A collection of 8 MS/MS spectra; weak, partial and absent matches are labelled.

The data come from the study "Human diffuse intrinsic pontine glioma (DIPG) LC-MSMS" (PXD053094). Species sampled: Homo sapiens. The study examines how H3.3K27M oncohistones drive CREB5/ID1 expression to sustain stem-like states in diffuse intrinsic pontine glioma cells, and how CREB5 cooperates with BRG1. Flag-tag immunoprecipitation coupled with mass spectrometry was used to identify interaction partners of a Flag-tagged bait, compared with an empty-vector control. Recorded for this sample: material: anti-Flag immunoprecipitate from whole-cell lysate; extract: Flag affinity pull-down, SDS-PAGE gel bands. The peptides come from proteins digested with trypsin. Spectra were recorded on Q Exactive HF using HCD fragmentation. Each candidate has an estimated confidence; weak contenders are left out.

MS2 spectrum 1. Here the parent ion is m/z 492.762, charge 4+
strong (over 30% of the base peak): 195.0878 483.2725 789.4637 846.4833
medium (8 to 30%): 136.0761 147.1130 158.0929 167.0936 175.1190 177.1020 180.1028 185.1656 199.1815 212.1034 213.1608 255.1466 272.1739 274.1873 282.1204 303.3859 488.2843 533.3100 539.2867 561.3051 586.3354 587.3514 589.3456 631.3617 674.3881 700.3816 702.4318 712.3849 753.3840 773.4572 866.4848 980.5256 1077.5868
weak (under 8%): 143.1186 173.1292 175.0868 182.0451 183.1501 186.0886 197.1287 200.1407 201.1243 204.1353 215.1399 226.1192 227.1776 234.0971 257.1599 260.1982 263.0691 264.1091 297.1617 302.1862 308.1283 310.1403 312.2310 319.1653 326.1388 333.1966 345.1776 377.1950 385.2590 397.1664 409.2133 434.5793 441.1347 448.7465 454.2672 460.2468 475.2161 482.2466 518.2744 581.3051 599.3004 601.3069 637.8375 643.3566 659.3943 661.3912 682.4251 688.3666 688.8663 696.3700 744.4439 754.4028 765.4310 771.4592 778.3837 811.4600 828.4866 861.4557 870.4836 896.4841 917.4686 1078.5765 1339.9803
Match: [Carbamidomethyl]-FKGQILM[Oxidation]PNIGYGSNKK
Conf.: 70%
Assignments:
136.0761	immonium Y
753.3840	y7
147.1130	y1
539.2867	y10^2
177.1020	a1
631.3617	b5
866.4848	y8
533.3100	y5
1077.5868	y10
980.5256	y9
158.0929	b2-18^2
377.1950	y7^2
696.3700	y6
744.4439	b6
518.2744	b4
482.2466	y9-17^2
333.1966	b2

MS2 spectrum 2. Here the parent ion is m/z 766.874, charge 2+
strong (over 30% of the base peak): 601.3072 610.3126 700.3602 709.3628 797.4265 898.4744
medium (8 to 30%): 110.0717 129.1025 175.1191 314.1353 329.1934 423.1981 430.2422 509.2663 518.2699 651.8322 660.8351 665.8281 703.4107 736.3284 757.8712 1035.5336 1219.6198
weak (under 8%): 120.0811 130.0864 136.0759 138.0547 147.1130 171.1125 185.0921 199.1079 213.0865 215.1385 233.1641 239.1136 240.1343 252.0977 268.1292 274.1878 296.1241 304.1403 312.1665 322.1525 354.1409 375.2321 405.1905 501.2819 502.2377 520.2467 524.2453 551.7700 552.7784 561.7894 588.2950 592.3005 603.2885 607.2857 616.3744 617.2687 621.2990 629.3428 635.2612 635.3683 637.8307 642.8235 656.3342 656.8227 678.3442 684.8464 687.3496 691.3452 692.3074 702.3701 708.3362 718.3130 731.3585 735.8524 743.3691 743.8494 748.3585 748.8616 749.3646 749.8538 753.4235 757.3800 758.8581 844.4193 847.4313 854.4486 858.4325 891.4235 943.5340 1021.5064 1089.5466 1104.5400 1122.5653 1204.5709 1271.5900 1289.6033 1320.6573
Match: DPTPSHTPAGAATPGR
Conf.: 99%
Assignments:
797.4265	y9
610.3126	y13^2
709.3628	y15^2
898.4744	y10
601.3072	y13-18^2
757.8712	parent-18^2
1219.6198	y13
660.8351	y14^2
423.1981	internal TPSH
736.3284	b7
509.2663	y11-18^2
329.1934	y3
110.0717	immonium H
175.1191	y1
651.8322	y14-18^2
1035.5336	y11
314.1353	b3
430.2422	y4
518.2699	y11^2
1122.5653	y12
199.1079	internal PT
621.2990	internal PTPSHT
718.3130	b7-18
213.0865	b2
239.1136	internal HT
185.0921	a2
629.3428	y7
312.1665	y3-17
296.1241	b3-18
322.1525	internal PSH
501.2819	y5
561.7894	y12^2
708.3362	a7
617.2687	b6-18
1320.6573	y14
552.7784	y12-18^2
304.1403	internal PSH-18
171.1125	internal PT-28
1204.5709	b13

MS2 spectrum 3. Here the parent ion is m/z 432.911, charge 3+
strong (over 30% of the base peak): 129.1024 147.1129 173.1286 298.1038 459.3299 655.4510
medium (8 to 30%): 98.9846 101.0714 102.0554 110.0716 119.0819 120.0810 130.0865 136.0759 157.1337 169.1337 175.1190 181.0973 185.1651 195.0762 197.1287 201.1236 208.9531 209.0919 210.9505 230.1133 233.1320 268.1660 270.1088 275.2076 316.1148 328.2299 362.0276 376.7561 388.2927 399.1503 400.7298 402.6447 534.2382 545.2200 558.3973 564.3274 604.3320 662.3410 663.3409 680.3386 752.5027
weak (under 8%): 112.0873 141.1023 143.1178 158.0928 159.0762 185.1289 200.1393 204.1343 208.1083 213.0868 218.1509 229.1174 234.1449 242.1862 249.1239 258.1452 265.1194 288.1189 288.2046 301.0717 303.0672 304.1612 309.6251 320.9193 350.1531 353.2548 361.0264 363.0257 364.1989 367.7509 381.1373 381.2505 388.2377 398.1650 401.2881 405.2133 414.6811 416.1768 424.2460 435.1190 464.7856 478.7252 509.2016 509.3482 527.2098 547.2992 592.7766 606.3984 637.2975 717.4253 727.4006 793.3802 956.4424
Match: [Carbamidomethyl]-EETQPPVALKK
Conf.: 75%
Assignments:
129.1024	y1-18
655.4510	y6
147.1129	y1
298.1038	b2-18
459.3299	y4
376.7561	y7^2
130.0865	y1-17
752.5027	y7
102.0554	immonium E
275.2076	y2
558.3973	y5
328.2299	y6^2
545.2200	b4
101.0714	immonium Q
268.1660	internal PVA
399.1503	b3-18
316.1148	b2
388.2927	y3
381.2505	internal PVAL
606.3984	internal PPVALK
527.2098	b4-18
159.0762	a1
509.3482	internal PVALK
288.1189	a2

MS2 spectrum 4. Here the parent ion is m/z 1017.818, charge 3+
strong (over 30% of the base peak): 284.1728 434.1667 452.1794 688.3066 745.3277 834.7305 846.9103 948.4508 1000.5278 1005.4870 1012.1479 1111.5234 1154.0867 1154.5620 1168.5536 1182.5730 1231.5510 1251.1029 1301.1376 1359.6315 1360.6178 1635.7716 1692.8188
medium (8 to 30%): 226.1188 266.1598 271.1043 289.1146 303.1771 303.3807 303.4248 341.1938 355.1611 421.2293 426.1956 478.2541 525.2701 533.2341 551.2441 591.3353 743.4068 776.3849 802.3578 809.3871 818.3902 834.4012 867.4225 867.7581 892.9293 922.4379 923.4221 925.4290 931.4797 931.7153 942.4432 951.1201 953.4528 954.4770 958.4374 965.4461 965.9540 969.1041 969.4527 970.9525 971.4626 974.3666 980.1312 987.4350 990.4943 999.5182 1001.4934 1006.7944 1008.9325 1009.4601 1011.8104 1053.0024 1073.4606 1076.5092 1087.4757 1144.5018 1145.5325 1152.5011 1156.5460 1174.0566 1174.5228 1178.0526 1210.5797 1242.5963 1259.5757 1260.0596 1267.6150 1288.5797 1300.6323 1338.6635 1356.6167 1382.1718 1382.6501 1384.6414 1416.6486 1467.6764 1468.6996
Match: not identified

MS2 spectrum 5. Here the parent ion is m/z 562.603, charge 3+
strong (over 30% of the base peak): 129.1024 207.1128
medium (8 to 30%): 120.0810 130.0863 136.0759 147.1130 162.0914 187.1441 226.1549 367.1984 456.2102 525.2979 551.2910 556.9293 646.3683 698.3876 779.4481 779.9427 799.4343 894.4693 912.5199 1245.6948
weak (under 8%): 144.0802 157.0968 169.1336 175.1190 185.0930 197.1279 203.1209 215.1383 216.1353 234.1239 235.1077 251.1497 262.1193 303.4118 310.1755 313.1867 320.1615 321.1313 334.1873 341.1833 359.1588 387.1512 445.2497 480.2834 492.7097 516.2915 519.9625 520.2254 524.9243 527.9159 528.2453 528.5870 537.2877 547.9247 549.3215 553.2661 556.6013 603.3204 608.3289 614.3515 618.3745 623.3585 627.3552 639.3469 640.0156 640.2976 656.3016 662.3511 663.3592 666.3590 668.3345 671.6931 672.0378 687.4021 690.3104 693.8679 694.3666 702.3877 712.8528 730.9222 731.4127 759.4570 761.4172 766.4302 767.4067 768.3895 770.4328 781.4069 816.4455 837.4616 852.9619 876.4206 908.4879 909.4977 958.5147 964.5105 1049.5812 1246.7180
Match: NFILDQTNVSAAAQR, carrying a calcium ion in place of two protons (+37.947 Da) at an undetermined site
Conf.: 40%
Assignments:
120.0810	immonium F
556.9293	parent-17^3
234.1239	a2
603.3204	y6
516.2915	y5
175.1190	y1
262.1193	b2
656.3016	y12^2
702.3877	y7
445.2497	y4
556.6013	parent-18^3
816.4455	y8
712.8528	y13^2

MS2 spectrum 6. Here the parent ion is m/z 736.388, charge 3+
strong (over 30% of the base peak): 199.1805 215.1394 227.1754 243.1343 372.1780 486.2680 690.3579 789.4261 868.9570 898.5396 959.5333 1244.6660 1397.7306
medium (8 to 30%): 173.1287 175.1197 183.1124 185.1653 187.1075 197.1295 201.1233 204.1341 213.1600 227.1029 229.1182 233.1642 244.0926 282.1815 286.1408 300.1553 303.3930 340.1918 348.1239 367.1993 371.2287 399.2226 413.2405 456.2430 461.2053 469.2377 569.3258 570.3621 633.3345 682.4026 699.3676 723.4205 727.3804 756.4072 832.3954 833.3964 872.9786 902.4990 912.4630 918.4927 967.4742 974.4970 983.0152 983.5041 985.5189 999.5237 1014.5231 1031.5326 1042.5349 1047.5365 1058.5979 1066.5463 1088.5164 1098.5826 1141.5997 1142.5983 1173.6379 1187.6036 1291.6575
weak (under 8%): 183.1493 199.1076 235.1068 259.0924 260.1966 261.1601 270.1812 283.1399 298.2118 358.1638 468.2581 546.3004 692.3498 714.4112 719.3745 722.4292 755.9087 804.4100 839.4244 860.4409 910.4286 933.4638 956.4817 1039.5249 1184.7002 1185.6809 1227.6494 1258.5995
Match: not identified

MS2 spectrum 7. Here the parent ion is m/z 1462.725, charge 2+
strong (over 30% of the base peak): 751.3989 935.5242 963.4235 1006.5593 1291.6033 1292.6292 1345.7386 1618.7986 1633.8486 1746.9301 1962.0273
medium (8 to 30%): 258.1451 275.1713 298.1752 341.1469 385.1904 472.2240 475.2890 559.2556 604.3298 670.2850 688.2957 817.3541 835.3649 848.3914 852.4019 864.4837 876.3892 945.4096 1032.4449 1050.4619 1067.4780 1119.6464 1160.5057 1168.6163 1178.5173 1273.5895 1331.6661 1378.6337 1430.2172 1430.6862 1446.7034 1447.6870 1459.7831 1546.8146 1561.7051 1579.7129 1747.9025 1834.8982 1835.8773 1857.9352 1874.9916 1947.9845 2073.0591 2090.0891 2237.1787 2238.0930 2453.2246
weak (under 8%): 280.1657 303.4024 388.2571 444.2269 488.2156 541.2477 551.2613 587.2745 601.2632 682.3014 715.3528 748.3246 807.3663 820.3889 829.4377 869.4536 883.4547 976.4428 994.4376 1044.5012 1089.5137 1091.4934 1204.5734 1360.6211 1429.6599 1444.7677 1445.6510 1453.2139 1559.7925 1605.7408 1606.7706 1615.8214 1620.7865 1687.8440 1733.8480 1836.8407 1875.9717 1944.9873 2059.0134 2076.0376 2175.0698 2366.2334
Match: unidentified

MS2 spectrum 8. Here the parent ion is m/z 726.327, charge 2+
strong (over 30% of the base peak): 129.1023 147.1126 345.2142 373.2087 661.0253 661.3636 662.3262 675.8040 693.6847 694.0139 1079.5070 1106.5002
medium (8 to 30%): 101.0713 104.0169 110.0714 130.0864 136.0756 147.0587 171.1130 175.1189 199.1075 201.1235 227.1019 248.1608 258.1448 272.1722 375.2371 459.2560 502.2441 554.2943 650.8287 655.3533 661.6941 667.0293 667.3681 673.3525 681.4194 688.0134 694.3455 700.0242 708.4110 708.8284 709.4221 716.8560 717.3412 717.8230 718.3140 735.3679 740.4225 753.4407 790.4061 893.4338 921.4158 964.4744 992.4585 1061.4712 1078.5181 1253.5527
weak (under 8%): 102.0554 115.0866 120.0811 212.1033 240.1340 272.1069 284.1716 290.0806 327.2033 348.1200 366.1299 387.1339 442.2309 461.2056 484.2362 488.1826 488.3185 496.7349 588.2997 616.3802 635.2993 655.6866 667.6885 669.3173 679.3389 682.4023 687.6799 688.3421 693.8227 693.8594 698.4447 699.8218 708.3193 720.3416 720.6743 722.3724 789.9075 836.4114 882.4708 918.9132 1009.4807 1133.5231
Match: TPC[Propionamide]N[Deamidated]AGTFSQPEK
Conf.: 99%
Assignments:
129.1023	y1-18
373.2087	y3
675.8040	y12^2
147.1126	y1
1079.5070	y10
893.4338	y8
964.4744	y9
717.8230	parent-17^2
1253.5527	y11
171.1130	a2
199.1075	b2
130.0864	y1-17
735.3679	y6
101.0713	immonium Q
258.1448	y2-18
488.1826	b4
588.2997	y5
120.0811	immonium F
387.1339	internal PC[Propionamide]N[Deamidated]
484.2362	y4-17
836.4114	y7
102.0554	immonium E